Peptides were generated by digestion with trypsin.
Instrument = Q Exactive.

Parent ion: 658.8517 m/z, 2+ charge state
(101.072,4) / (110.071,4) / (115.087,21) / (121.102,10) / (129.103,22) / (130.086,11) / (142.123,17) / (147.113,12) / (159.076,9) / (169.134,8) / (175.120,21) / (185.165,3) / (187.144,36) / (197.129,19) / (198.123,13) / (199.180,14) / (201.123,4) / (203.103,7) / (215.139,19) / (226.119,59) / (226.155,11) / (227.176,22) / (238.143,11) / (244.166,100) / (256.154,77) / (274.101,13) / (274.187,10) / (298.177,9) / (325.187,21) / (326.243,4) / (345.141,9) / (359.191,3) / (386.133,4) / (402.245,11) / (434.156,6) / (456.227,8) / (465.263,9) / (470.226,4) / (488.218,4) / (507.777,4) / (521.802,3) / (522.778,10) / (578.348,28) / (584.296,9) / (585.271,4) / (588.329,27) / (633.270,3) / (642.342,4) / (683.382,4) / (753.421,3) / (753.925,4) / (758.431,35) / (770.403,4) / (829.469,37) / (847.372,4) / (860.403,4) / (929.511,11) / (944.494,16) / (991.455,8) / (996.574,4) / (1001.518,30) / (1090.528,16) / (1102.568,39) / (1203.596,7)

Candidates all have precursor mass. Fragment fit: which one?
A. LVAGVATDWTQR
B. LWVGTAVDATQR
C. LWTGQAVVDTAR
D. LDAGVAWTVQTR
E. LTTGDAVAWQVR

Choose E, LTTGDAVAWQVR. Totals of matched b and y ions: 2 for A, 2 for B, 2 for C, 2 for D and 11 for E.

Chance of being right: 99%
Fragment ions:
m/z 1102.57: y10
m/z 829.47: y7
m/z 187.14: a2
m/z 758.43: y6
m/z 1001.52: y9
m/z 588.33: y4
m/z 175.12: y1
m/z 197.13: b2-H2O
m/z 215.14: b2
m/z 944.49: y8
m/z 274.10: int TGD
m/z 402.25: y3
m/z 274.19: y2
m/z 298.18: b3-H2O
m/z 345.14: int TGDA
m/z 1203.60: y11
m/z 101.07: Q immonium
m/z 642.34: y5-NH3
m/z 470.23: b5-H2O